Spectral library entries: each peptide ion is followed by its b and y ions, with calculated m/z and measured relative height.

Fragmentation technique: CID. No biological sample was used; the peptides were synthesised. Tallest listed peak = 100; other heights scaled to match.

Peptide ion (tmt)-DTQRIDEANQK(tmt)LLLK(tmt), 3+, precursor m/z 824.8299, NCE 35
1158.60|100 = b8
757.99|67 = y9 2+
958.52|33 = b6
693.47|26 = y8 2+
992.57|26 = b13 2+
376.28|24 = y1
879.48|20 = b11 2+
479.76|17 = b6 2+
489.36|17 = y2
602.44|17 = y3
715.53|17 = y4
1064.65|17 = y14 2+
936.02|14 = b12 2+
1049.11|14 = b14 2+
600.93|11 = y6 2+
1087.56|11 = b7
872.04|8 = y11 2+
1272.64|8 = b9
536.90|6 = y5 2+
730.40|6 = b4
1072.79|6 = y5
1514.97|6 = y9
345.20|5 = b1
544.28|5 = b7 2+
636.82|5 = b9 2+
657.95|5 = y7 2+
700.85|5 = b10 2+
574.30|3 = b3
843.49|3 = b5
950.09|3 = y12 2+
1385.92|3 = y8
1400.70|3 = b10
301.73|2 = y3 2+
446.24|2 = b2
1014.12|2 = y13 2+

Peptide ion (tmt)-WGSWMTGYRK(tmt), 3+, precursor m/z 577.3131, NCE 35
657.84|100 = y9 2+
376.28|67 = y1
746.38|50 = b4
560.30|38 = b3
677.83|25 = b9 2+
877.42|25 = b5
473.27|21 = b2
416.25|17 = b1
629.33|17 = y8 2+
532.38|12 = y2
427.26|8 = y5 2+
492.78|8 = y6 2+
585.82|8 = y7 2+
752.46|8 = y4
853.51|8 = y5
978.47|8 = b6
1035.49|8 = b7

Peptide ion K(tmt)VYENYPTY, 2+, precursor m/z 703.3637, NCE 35
1026.55|100 = b6
380.18|62 = y3
612.83|19 = b8 2+
513.78|12 = b6 2+
562.30|7 = b7 2+
863.48|7 = b5
543.24|6 = y4
283.13|4 = y2
749.44|4 = b4
457.33|3 = b2
620.40|2 = b3
657.29|2 = y5
949.39|2 = y7
786.33|1 = y6
1048.46|1 = y8

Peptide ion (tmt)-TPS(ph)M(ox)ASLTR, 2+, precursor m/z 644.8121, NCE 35
331.22|100 = b1
694.36|70 = y6
958.41|59 = y8
547.32|55 = y5
861.35|45 = y7
476.28|40 = y4
813.34|23 = b5
389.25|17 = y3
276.17|12 = y2
428.27|12 = b2
274.16|9 = y5 2+
1013.46|8 = b7
1114.51|8 = b8
479.71|7 = y8 2+
900.37|6 = b6
431.18|3 = y7 2+
347.68|2 = y6 2+
742.30|2 = b4

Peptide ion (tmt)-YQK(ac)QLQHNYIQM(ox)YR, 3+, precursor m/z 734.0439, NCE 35
656.35|100 = b8 2+
1060.60|65 = b6
819.46|55 = b4
932.54|47 = b5
1003.47|44 = y7
570.77|35 = y8 2+
889.42|33 = y6
794.43|32 = b10 2+
858.46|29 = b11 2+
691.40|28 = b3
599.33|27 = b7 2+
737.89|27 = b9 2+
346.20|21 = b3 2+
1140.53|21 = y8
521.29|20 = b2
613.28|19 = y4
726.36|19 = y5
410.23|18 = b4 2+
1013.51|14 = b13 2+
466.77|9 = b5 2+
904.45|7 = y13 2+
338.18|6 = y2
393.23|6 = b1
931.97|6 = b12 2+
1268.58|6 = y9
485.22|5 = y3
530.80|5 = b6 2+
634.80|5 = y9 2+
840.42|3 = y12 2+
1311.70|3 = b8
363.68|2 = y5 2+
1197.66|2 = b7
502.24|1 = y7 2+
1381.67|1 = y10

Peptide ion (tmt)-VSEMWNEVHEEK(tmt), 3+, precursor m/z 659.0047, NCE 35
634.36|100 = y3
771.42|98 = y4
386.21|95 = y4 2+
505.32|60 = y2
650.33|53 = y8 2+
1204.59|52 = b8
1105.52|48 = b7
735.85|40 = b10 2+
435.75|35 = y5 2+
676.35|35 = b4
671.33|32 = b9 2+
376.28|29 = y1
862.43|27 = b5
545.31|19 = b3
800.37|15 = b11 2+
976.48|13 = b6
870.49|12 = y5
557.29|11 = y7 2+
715.85|11 = y9 2+
823.89|11 = y11 2+
329.24|6 = b1
500.27|6 = y6 2+
780.37|4 = y10 2+
416.27|3 = b2
999.53|3 = y6
1113.57|2 = y7

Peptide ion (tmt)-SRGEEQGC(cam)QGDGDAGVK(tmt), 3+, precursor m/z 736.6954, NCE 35
717.32|100 = b11 2+
803.34|54 = b13 2+
603.40|39 = y4
775.45|34 = y6
718.43|33 = y5
532.37|12 = y3
376.28|11 = y1
631.29|11 = b9 2+
838.86|9 = b14 2+
867.37|8 = b15 2+
394.71|6 = b5 2+
659.37|6 = b4
659.80|6 = b10 2+
916.91|6 = b16 2+
947.50|6 = y8
475.34|5 = y2
839.88|5 = y14 2+
330.19|4 = b4 2+
567.26|4 = b8 2+
618.30|4 = y10 2+
710.84|4 = y12 2+
916.47|4 = b6
788.41|3 = b5
868.39|3 = y15 2+
890.48|3 = y7
445.74|2 = y7 2+
458.74|2 = b6 2+
473.30|2 = b2
646.81|2 = y11 2+
745.83|2 = b12 2+
474.25|1 = y8 2+
487.25|1 = b7 2+
530.32|1 = b3
538.28|1 = y9 2+